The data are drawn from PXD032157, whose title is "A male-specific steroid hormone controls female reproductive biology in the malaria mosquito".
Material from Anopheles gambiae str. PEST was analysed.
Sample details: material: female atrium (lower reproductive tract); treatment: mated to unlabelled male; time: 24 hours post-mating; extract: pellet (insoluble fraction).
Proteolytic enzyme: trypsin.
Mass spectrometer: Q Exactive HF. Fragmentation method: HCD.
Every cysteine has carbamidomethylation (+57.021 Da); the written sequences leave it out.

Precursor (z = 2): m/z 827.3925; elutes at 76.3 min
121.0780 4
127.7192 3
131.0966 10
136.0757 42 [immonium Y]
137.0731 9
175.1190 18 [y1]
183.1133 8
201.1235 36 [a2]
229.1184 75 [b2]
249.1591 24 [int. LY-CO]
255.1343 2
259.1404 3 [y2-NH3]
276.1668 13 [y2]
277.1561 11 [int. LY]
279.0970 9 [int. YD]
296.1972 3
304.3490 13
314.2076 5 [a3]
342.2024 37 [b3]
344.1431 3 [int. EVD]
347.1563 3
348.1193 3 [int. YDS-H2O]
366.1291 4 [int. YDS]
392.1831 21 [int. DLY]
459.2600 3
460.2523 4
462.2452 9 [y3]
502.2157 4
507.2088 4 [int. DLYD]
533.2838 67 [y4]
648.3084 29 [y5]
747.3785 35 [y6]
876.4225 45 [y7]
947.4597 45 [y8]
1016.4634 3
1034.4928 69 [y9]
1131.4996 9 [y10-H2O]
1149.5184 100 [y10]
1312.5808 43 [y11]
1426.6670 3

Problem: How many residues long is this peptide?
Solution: 14 amino acid residues.

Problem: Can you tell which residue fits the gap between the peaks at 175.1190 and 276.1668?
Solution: Spacing 101.0478 -> threonine (T), residue mass 101.0477.

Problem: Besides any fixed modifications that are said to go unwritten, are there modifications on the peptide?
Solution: No modifications to list.

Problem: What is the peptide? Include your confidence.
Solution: LDLYDSAEVDAWTR
Confidence in the match: 99%

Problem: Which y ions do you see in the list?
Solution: y1, y2, y3, y4, y5, y6, y7, y8, y9, y10 and y11.